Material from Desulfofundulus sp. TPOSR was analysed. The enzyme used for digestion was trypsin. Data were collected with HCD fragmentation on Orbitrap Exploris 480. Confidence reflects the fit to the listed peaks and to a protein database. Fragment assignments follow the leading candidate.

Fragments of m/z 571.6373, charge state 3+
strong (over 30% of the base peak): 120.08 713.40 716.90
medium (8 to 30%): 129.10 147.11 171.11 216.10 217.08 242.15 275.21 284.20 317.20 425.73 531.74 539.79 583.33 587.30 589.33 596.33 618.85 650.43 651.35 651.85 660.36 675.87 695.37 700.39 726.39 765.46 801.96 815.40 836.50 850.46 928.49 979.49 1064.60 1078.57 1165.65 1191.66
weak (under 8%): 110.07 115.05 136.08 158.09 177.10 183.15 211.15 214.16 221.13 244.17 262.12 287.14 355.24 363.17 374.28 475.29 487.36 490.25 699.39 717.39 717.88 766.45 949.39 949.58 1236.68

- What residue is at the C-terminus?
  Lysine, K.

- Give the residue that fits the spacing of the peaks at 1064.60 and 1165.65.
  Delta = 101.05; match: threonine (T) (residue mass 101.05).

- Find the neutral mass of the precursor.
  1711.890 Da; that is (m/z − 1.00728) times 3.

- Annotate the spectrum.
  147.11 (y1), 275.21 (y2), 374.28 (y3), 487.36 (y4), 650.43 (y5), 765.46 (y6), 836.50 (y7), 949.58 (y8), 475.29 (y8^2), 1064.60 (y9), 1165.65 (y10), 583.33 (y10^2), 1236.68 (y11), 618.85 (y11^2), 675.87 (y12^2), 726.39 (y13^2), 115.05 (b2), 262.12 (b3), 363.17 (b4), 129.10 (y1-H2O), 717.39 (y13-H2O^2), 717.88 (y13-NH3^2), 287.14 (internal TNA), 120.08 (imm F), 136.08 (imm Y)

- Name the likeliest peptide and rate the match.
  GGFTNATDLADYLVKK
How sure: 99%

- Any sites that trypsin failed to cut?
  Count: 1. Location: after K15.

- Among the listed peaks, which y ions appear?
  y1, y2, y3, y4, y5, y6, y7, y8, y9, y10, y11, y12 and y13.

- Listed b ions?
  b2, b3 and b4.

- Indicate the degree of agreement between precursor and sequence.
  Taking 571.6333 as the calculated m/z, the error equals +7.0 ppm.